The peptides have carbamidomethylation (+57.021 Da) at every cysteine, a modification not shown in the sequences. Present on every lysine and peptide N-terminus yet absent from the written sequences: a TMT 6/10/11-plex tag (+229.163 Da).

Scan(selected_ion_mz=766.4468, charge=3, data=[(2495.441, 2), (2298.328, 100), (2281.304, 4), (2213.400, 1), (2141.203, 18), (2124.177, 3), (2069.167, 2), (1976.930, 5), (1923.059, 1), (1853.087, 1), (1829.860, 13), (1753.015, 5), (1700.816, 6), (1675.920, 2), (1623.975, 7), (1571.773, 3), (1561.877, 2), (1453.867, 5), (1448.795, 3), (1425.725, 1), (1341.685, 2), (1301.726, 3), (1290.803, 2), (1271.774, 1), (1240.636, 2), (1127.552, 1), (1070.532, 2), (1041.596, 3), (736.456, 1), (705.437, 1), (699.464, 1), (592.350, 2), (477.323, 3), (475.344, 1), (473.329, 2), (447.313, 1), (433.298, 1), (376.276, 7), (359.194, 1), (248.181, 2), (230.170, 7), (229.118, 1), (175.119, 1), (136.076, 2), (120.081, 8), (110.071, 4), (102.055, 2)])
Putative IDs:
* AQAWEKEFINFVK: 0.90
Monoisotopic mass: 2296.3188 Da
Bond coverage: 6 of 12
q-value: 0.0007
Protein: NPC intracellular cholesterol transporter 1 (NPC1, O15118)
Protein's organism: Homo sapiens
Fragment ions: 376.276 y1 | 475.344 y2 | 736.456 y4 | 1301.726 b7 | 1448.795 b8 | 1561.877 b9 | 1675.920 b10 | 102.055 E immonium | 120.081 F immonium | 230.170 whole tag

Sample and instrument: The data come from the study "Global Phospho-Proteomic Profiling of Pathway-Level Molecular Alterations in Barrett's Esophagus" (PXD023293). Species sampled: Homo sapiens. Enzyme used for proteolysis: trypsin. Instrument: Q Exactive HF-X. These are deconvoluted peaks, so an ion of higher charge, the precursor included, can appear at its 1+ m/z.